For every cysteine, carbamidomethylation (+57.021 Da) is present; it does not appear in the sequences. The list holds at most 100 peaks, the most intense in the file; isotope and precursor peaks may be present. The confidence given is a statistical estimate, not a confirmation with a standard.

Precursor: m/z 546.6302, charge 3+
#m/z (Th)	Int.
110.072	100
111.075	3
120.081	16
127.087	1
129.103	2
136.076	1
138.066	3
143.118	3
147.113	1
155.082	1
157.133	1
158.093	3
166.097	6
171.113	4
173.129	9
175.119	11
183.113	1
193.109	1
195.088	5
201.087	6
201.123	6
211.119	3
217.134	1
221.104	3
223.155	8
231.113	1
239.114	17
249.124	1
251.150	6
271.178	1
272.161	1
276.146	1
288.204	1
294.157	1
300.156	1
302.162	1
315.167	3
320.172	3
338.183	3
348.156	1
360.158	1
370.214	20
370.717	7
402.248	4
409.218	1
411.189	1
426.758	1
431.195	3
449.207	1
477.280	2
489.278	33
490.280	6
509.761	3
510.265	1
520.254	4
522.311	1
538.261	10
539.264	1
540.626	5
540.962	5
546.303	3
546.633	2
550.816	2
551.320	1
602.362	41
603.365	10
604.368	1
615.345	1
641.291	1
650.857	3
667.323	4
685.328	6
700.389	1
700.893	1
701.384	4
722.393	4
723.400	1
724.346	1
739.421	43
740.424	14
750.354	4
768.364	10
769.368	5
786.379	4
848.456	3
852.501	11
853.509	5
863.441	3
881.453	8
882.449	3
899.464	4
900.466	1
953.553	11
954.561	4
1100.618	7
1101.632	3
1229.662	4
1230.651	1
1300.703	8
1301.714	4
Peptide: HTVAEFTIHISNLR (99%)
Calculated monoisotopic mass: 1636.8685 Da; Precursor mass error: +0.1 ppm; Matched intensity: 90%; Cleavages seen: 12 of 13; Protein: Uncharacterized protein (A0A3Q7ENG6); Protein positions: 234-247; Order taken from the database: H1-T2
Peak labels: 175.119 -> y1, 288.204 -> y2, 402.248 -> y3, 489.278 -> y4, 602.362 -> y5, 739.421 -> y6, 370.214 -> y6++, 852.501 -> y7, 426.758 -> y7++, 953.553 -> y8, 477.280 -> y8++, 1100.618 -> y9, 550.816 -> y9++, 1229.662 -> y10, 1300.703 -> y11, 650.857 -> y11++, 700.389 -> y12++, 239.114 -> b2, 338.183 -> b3, 409.218 -> b4, 538.261 -> b5, 685.328 -> b6, 786.379 -> b7, 899.464 -> b8, 158.093 -> y1-NH3, 271.178 -> y2-NH3, 722.393 -> y6-NH3, 221.104 -> b2-H2O, 320.172 -> b3-H2O, 520.254 -> b5-H2O, 667.323 -> b6-H2O, 768.364 -> b7-H2O, 881.453 -> b8-H2O, 509.761 -> b9-H2O++, 211.119 -> a2, 510.265 -> a5, 540.626 -> p-H2O+++, 546.633 -> p+++, 143.118 -> int. VA-CO, 171.113 -> int. VA, 173.129 -> int. TV-CO, 183.113 -> int. TV-H2O, 201.087 -> int. AE, 201.123 -> int. TV, 223.155 -> int. IH-CO, 231.113 -> int. FT-H2O, 249.124 -> int. FT, 251.150 -> int. IH, 272.161 -> int. TVA, 300.156 -> int. VAE, 315.167 -> int. ISN, 348.156 -> int. AEF, 449.207 -> int. AEFT, 110.072 -> imm H, 120.081 -> imm F, 111.075 -> imm H isotope, 370.717 -> y6++ isotope, 490.280 -> y4 isotope, 539.264 -> b5 isotope, 540.962 -> p-H2O+++ isotope, 551.320 -> y9++ isotope, 603.365 -> y5 isotope, 604.368 -> y5 2nd isotope, 700.893 -> y12++ isotope, 723.400 -> y6-NH3 isotope, 740.424 -> y6 isotope, 769.368 -> b7-H2O isotope, 853.509 -> y7 isotope, 882.449 -> b8-H2O isotope, 900.466 -> b8 isotope, 954.561 -> y8 isotope, 1301.714 -> y11 isotope

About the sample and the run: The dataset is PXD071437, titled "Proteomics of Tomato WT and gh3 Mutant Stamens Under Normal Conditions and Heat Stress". The origin of the sample is Solanum lycopersicum. Recorded for this sample: strain: Micro-Tom; material: stamens from 10 mm floral buds. Enzyme used for proteolysis: trypsin. The instrument used was Q Exactive.